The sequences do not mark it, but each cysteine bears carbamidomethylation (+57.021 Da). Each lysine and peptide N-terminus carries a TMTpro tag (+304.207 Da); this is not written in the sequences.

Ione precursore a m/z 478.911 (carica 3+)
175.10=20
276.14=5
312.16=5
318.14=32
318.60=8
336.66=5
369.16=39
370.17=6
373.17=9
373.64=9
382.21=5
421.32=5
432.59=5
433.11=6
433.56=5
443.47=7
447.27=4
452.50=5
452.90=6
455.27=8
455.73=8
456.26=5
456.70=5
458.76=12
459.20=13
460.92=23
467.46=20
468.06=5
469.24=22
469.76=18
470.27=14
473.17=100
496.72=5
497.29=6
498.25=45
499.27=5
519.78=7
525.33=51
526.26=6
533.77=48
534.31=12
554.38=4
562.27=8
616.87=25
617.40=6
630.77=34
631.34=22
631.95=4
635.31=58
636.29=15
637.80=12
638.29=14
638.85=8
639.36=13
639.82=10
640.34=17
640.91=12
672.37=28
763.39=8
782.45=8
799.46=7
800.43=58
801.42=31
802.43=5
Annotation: 175.10: y1+ +R; 312.16: y2+ +H; 369.16: y3+ +G; 498.25: y4+ +E; 635.31: y5+ +H; 318.14: y5++; 763.39: y6+ +Q; 382.21: y6++; 455.73: y7++ +F; 525.33: b2+ +GY; 672.37: b3+ +F; 800.43: b4+ +Q; 469.24: b5++ +H; 533.77: b6++ +E; 562.27: b7++ +G; 630.77: b8++ +H; 373.17: y6-H2O++; 782.45: b4-H2O+; 497.29: a2+; 473.17: parent-H2O+++; 370.17: y3+ 13C; 499.27: y4+ 13C; 526.26: b2+ 13C; 636.29: y5+ 13C; 801.42: b4+ 13C
Shortlist: {"GYFQHEGHR": 0.99}
Modified residues: only the fixed ones
Molecular formula: C58[13C]7H92N18[15N]2O17
Monoisotopic mass: 1433.7125 Da
Bond coverage: 7 of 8
Precursor neutral mass: 1433.711 Da

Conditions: Sampled organism(s): Streptomyces formicae. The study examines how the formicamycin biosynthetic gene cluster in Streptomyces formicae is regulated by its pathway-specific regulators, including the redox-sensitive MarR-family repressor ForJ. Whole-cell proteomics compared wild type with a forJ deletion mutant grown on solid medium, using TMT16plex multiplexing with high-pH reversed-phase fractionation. Sample details: material: whole-cell biomass; medium: SFM agar; time: 5 days growth. Proteolytic enzyme: trypsin. Instrument: Orbitrap Eclipse; fragmentation: CID. The fragment scans are low resolution (about ±0.5 m/z).